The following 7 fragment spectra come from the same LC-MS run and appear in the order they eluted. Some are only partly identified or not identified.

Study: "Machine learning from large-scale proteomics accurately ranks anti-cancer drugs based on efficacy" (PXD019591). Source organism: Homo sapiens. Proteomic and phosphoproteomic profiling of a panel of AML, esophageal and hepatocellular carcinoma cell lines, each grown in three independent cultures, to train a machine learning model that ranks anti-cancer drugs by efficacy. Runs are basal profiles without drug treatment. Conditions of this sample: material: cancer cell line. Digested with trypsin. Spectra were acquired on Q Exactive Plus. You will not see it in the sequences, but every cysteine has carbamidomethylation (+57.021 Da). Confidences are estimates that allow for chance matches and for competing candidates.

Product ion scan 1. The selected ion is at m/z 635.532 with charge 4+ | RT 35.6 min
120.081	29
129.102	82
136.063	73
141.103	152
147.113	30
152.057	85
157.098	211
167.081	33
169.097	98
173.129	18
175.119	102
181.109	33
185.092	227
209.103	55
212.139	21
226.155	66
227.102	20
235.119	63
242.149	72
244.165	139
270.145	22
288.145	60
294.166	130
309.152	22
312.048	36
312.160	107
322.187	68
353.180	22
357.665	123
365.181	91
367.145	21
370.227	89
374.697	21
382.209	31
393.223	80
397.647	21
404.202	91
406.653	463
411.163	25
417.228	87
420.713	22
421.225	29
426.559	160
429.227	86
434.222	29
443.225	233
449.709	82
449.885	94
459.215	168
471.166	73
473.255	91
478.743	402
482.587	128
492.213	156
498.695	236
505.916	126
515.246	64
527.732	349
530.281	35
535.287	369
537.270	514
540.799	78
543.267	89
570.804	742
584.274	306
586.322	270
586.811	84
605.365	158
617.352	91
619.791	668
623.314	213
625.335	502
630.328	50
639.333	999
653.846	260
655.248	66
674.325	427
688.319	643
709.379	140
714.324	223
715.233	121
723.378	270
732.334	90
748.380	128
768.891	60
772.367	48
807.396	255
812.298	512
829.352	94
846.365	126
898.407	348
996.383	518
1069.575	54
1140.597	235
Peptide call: RHS(+79.97)ASNLHALAHPAPSPGSCS(+79.97)PK
Confidence: 65%
Next best: RHSAS(+79.97)NLHALAHPAPSPGSCS(+79.97)PK, 30%
These differ only in where the modification sits.
Peak assignments (best match):
ion	m/z
y1	147.113
y2	244.165
y3	411.163
y7	812.298
y7^2	406.653
y9	996.383
y9^2	498.695
b2	294.166
b6^2	367.145
b7	846.365
b8^2	492.213
b9^2	527.732
b10^2	584.274
b11^2	619.791
b12^2	688.319
b12^3	459.215
b14^2	772.367
b14^3	515.246
y1-H2O	129.102
y2-H2O	226.155
y3-H3PO4^2	157.098
y7-H3PO4	714.324
y7-H3PO4^2	357.665
y7-H2O^2	397.647
y9-H3PO4	898.407
y9-H3PO4^2	449.709
b4-H3PO4	434.222
b7-H3PO4	748.380
b7-H3PO4^2	374.697
b8-H3PO4^2	443.225
b9-H3PO4^2	478.743
b10-H3PO4^2	535.287
b11-H3PO4	1140.597
b11-H3PO4^2	570.804
b12-H3PO4^2	639.333
b14-H3PO4^2	723.378
internal PA-CO	141.103
internal PS-H2O	167.081
internal PA	169.097
internal HA-CO	181.109
internal PS	185.092
internal HA	209.103
internal HP	235.119
internal LHA	322.187
internal PAPS	353.180
internal HALA	393.223

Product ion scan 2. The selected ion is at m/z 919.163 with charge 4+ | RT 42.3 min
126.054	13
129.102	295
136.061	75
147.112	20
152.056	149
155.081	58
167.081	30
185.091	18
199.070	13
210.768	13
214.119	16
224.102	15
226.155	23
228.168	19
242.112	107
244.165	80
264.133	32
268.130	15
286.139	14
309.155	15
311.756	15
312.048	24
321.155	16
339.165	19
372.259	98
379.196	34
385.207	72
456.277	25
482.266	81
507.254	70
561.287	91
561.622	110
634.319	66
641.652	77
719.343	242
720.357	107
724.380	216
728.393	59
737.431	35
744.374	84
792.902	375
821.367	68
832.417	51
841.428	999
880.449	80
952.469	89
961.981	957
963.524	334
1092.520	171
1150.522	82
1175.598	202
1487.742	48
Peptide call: KYSS(+79.97)SVSEQDSGLDGMPGSPPPSQPDPEHLDKPK
Confidence: 35%
Next best: KYSSS(+79.97)VSEQDSGLDGMPGSPPPSQPDPEHLDKPK, 30%; KYSSSVSEQDS(+79.97)GLDGMPGSPPPSQPDPEHLDKPK, 10%; KYSSSVS(+79.97)EQDSGLDGMPGSPPPSQPDPEHLDKPK, 10%
These differ only in where the modification sits.
Peak assignments (best match):
ion	m/z
y1	147.112
y2	244.165
y3	372.259
y6	737.431
y8	963.524
y8^2	482.266
y10	1175.598
y13	1487.742
y13^2	744.374
y14^2	792.902
y15^2	841.428
y15^3	561.287
y18^2	961.981
y18^3	641.652
b3	379.196
y1-H2O	129.102
y2-H2O	226.155
y15-H2O^2	832.417
b5-H3PO4^2	268.130
b6-H3PO4	634.319
internal PG	155.081
internal SP-H2O	167.081
internal SP	185.091
internal PGS-H2O	224.102
internal PGS	242.112
internal GLD	286.139
internal PGSP	339.165
internal PPPSQ	507.254
y15^3 iso1	561.622

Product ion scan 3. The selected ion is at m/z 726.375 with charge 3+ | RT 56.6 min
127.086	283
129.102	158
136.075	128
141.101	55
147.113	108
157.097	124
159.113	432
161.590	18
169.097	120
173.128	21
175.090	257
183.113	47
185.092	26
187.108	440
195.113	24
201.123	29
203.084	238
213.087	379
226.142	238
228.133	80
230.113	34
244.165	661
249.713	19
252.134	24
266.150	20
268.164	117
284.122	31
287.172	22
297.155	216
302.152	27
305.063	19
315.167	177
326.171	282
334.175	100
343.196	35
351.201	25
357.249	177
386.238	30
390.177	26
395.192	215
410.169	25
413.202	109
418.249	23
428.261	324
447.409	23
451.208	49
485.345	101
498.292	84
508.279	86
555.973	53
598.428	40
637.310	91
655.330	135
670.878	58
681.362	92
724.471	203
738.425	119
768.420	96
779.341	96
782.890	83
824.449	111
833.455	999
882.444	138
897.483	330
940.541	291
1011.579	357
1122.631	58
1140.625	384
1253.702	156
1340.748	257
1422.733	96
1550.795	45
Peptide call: VSVGAPDLSLEASEGS(+79.97)IKLPK
Confidence: 85%
Next best: VSVGAPDLSLEAS(+79.97)EGSIKLPK, 10%
These differ only in where the modification sits.
Mods: phosphorylation on S16; Bonds covered: 8 of 20
Peak assignments (best match):
ion	m/z
y1	147.113
y2	244.165
y3	357.249
y4	485.345
y5	598.428
y16^2	882.444
b2	187.108
b4	343.196
y1-H2O	129.102
y7-H3PO4	724.471
y9-H3PO4	940.541
y10-H3PO4	1011.579
y11-H3PO4	1140.625
y12-H3PO4	1253.702
y13-H3PO4	1340.748
y13-H3PO4^2	670.878
y16-H3PO4^2	833.455
y18-H3PO4^2	897.483
b2-H2O	169.097
b3-H2O	268.164
a2	159.113
internal VG	157.097
internal LS-CO	173.128
internal LS-H2O	183.113
internal PD-CO	185.092
internal LS	201.123
internal PD	213.087
internal VGA	228.133
internal APD	284.122
internal SVGA	315.167
internal PDL	326.171
internal PDLS	413.202
internal PDLSLE	655.330

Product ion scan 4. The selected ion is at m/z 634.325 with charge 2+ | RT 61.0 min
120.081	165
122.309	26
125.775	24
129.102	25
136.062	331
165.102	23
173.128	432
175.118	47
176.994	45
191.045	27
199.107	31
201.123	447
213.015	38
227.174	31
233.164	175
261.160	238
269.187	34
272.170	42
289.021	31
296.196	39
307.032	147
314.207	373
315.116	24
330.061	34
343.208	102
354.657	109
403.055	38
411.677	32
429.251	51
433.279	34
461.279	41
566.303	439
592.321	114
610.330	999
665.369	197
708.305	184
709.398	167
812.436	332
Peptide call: SILFVPT(+79.97)SAPR
Confidence: 50%
Next best: SILFVPTS(+79.97)APR, 45%
These differ only in where the modification sits.
Peak assignments (best match):
ion	m/z
y1	175.118
y2	272.170
y3	343.208
y6	708.305
y6^2	354.657
b2	201.123
b3	314.207
b4	461.279
y6-H3PO4	610.330
y7-H3PO4	709.398
b3-H2O	296.196
a2	173.128
a4	433.279
internal IL	227.174
internal LF-CO	233.164
internal LF	261.160
Imm-F	120.081

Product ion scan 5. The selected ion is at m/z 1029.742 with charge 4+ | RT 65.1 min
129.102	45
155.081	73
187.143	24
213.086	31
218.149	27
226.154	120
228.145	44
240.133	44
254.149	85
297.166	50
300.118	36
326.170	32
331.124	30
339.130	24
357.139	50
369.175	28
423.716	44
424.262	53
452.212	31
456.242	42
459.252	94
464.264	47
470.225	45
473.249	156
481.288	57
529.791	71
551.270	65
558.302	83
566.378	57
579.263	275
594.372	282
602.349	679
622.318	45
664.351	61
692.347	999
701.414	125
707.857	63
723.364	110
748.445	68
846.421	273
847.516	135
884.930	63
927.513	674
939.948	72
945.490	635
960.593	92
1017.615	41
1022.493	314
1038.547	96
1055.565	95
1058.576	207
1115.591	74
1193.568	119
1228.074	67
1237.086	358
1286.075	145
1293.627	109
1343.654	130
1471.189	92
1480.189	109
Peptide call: RAS(+79.97)AILPGVLGSETLSNEVFQES(+79.97)EEEKQPEVPSSLAK
Confidence: 98%
Mods: phosphorylation on S3 and phosphorylation on S23; Bonds covered: 13 of 36
Peak assignments:
ion	m/z
y2	218.149
y6	602.349
y7	701.414
y9	927.513
y9^2	464.264
y10	1055.565
y22^2	1286.075
b2	228.145
b5	579.263
b6	692.347
b8	846.421
b8^2	423.716
b9	945.490
b9^2	473.249
b10	1058.576
b10^2	529.791
b11	1115.591
b11^2	558.302
y1-H2O	129.102
y10-NH3	1038.547
y16-H3PO4^2	884.930
y18-H3PO4^2	1022.493
y21-H3PO4^2	1193.568
y22-H3PO4^2	1237.086
y23-H3PO4^2	1293.627
b3-H3PO4	297.166
b5-H3PO4	481.288
b6-H3PO4	594.372
b8-H3PO4	748.445
b9-H3PO4	847.516
b9-H3PO4^2	424.262
b10-H3PO4	960.593
b11-H3PO4	1017.615
b14-H2O^2	707.857
a5	551.270
a6	664.351
internal PG	155.081
internal PGV	254.149
internal PEV	326.170
internal SNE	331.124
internal PSSLA	456.242

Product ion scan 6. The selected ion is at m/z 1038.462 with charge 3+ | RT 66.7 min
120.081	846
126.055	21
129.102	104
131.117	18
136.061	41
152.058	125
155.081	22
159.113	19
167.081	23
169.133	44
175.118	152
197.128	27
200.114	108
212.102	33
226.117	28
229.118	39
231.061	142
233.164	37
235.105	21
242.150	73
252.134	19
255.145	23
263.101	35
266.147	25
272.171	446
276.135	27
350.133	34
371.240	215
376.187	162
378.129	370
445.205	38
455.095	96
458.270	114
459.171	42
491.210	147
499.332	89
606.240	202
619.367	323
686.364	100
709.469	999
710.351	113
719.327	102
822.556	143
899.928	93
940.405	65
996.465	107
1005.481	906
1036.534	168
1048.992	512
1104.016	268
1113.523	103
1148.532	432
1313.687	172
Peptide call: DDFLDLAESPNAS(+79.97)DTECSDEIPLKVPR
Confidence: 75%
Next best: DDFLDLAESPNASDT(+79.97)ECSDEIPLKVPR, 20%
These differ only in where the modification sits.
Peak assignments (best match):
ion	m/z
y1	175.118
y2	272.171
y3	371.240
y4	499.332
y6	709.469
y7	822.556
y11	1313.687
b2	231.061
b3	378.129
b4	491.210
b5	606.240
b6	719.327
y2-NH3	255.145
y16-H3PO4^2	899.928
y16-NH3^2	940.405
y18-H3PO4^2	1005.481
y19-H3PO4^2	1048.992
y20-H3PO4^2	1113.523
a3	350.133
internal VP-CO	169.133
internal VP	197.128
internal PN	212.102
internal LD	229.118
internal DF-CO	235.105
internal DF	263.101
internal DFL	376.187
Imm-F	120.081

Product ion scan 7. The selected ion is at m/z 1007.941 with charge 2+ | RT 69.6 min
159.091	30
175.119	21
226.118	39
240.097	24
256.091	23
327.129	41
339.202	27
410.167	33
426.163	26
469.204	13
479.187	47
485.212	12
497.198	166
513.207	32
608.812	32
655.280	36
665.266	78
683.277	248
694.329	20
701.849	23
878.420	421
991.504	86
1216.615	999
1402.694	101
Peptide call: S(+79.97)TSEGAWPQLPSGLSMMR
Confidence: 40%
Next best: STS(+79.97)EGAWPQLPSGLSMMR, 35%; ST(+79.97)SEGAWPQLPSGLSMMR, 15%
These differ only in where the modification sits.
Peak assignments (best match):
ion	m/z
y1	175.119
y6	694.329
y8	878.420
y9	991.504
y11	1216.615
y11^2	608.812
y12	1402.694
y12^2	701.849
internal PQ	226.118
internal PQL	339.202
Imm-W	159.091